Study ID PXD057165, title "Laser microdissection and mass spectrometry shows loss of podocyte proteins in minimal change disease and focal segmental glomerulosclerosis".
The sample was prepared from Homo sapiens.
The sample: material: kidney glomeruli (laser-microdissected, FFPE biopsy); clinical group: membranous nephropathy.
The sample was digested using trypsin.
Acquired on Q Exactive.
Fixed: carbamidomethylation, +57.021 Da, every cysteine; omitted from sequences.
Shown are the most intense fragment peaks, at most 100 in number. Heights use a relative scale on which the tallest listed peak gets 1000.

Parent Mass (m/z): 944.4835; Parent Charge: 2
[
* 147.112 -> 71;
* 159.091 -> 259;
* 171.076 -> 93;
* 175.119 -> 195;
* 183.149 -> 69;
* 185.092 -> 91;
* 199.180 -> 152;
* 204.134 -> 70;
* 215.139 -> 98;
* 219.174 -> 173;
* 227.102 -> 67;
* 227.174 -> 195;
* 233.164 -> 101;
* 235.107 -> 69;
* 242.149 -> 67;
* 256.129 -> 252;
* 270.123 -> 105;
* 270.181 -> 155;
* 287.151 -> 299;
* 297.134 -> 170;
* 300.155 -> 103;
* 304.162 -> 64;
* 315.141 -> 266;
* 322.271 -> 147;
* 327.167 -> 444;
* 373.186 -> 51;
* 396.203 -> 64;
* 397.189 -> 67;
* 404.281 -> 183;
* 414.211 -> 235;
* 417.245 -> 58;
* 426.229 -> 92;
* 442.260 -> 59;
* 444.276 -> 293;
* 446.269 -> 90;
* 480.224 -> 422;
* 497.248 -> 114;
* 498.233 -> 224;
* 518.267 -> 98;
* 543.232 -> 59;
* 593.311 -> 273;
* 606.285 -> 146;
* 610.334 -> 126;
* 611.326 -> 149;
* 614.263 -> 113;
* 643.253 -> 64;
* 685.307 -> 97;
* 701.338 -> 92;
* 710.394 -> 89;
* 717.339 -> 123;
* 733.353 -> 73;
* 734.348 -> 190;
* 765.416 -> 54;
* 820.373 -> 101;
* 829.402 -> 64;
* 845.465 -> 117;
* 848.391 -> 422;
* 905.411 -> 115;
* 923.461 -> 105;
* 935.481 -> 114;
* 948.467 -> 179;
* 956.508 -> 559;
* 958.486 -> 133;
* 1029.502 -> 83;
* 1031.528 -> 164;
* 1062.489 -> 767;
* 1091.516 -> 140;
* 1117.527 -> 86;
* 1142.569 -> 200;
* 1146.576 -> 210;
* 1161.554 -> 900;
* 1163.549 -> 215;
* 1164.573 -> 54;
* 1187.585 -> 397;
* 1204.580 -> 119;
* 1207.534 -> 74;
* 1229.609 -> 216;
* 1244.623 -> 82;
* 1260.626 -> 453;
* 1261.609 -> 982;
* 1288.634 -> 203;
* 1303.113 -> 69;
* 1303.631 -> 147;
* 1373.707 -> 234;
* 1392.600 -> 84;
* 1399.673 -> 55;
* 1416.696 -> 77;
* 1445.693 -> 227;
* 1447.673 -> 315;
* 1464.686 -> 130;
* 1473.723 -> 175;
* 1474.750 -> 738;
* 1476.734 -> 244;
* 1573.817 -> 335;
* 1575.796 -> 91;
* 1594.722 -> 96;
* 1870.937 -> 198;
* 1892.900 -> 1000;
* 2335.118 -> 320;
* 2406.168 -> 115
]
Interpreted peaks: 147.112 -> y1; 204.134 -> y2; 606.285 -> y5; 734.348 -> y6; 848.391 -> y7; 1062.489 -> y9; 1161.554 -> y10; 1260.626 -> y11; 1373.707 -> y12; 1474.750 -> y13; 1573.817 -> y14; 315.141 -> b2; 414.211 -> b3; 297.134 -> b2-H2O; 396.203 -> b3-H2O; 397.189 -> b3-NH3; 497.248 -> b4-H2O; 498.233 -> b4-NH3; 610.334 -> b5-H2O; 611.326 -> b5-NH3; 710.394 -> b6-NH3; 287.151 -> a2; 935.481 -> p-H2O^2; 300.155 -> internal-LEG; 159.091 -> imm. W
Interpretation: QWVTLVVDVNQCLEGK (0.99)
Monoisotopic mass: 1886.9560 Da
Precursor error: -1.9 ppm
Share of listed intensity explained: 34%
Order not fixed by the main ion series: Q1-W2, D8-V9, C12-E14